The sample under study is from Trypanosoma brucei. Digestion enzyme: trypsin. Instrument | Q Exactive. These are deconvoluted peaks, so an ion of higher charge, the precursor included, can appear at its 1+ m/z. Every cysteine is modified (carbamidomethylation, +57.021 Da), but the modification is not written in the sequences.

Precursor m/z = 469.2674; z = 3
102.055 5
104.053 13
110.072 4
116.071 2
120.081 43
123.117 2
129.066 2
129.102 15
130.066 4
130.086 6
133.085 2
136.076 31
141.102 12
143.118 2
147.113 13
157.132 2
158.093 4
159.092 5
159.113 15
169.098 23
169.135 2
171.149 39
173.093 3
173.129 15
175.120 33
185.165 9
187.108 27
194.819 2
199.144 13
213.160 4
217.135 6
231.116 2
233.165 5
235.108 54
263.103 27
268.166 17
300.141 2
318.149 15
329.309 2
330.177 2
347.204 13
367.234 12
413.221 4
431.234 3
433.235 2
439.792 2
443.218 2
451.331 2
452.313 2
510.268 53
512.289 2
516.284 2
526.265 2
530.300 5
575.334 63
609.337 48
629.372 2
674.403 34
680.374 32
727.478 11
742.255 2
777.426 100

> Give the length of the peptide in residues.
Its length is 13 residues.

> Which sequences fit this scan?
* VVSVMLPAVYTAR | secure

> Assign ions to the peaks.
175.120 y1; 347.204 y3; 510.268 y4; 609.337 y5; 680.374 y6; 777.426 y7; 199.144 b2; 516.284 b5; 629.372 b6; 158.093 y1-NH3; 330.177 y3-NH3; 268.166 b3-H2O; 367.234 b4-H2O; 171.149 a2; 141.102 internal PA-CO; 159.113 internal VS-CO; 169.098 internal PA; 173.093 internal TA; 187.108 internal VS; 231.116 internal VM; 300.141 internal SVM-H2O; 318.149 internal SVM; 413.221 internal MLPA; 431.234 internal SVML; 104.053 M immonium; 136.076 Y immonium